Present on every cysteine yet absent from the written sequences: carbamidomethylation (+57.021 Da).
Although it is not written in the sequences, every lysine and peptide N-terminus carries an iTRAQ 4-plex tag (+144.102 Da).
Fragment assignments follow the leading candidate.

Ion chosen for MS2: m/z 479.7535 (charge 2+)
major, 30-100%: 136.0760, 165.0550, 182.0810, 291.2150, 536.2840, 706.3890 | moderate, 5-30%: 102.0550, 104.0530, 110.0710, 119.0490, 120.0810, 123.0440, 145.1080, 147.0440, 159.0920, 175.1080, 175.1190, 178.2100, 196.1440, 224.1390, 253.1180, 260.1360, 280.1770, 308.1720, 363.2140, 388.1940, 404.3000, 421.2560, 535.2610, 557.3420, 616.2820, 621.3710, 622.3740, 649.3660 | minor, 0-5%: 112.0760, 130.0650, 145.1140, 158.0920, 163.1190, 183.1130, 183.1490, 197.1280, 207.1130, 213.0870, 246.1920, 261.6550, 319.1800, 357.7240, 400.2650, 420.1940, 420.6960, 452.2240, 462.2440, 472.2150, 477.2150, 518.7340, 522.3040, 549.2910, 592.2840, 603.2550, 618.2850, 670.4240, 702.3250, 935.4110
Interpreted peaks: 182.0810 y1 +Y | 253.1180 y2 +A | 308.1720 b1 +Y | 421.2560 b2 +L | 536.2840 b3 +D | 649.3660 b4 +L | 706.3890 b5 +G | 280.1770 a1 | 621.3710 a4 | 136.0760 Y immonium | 145.1080 cleaved tag
Shortlist:
#1 YLDLGAY (prob. 98%)
Modifications: only the fixed ones
Chemical formula: C43[13C]3H67N8[15N]O13
Calculated mass: 957.4929 Da
Share of listed intensity explained: 50%
Cleavages seen: 6 of 6
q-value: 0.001
Protein's organism: Mus musculus

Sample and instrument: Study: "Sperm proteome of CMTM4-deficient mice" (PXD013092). The sample analysed here came from Mus musculus. Sample details: material: sperm; itraq mix: Cmtm4 knockout and wild type. Enzyme: trypsin. Instrument used: Q Exactive.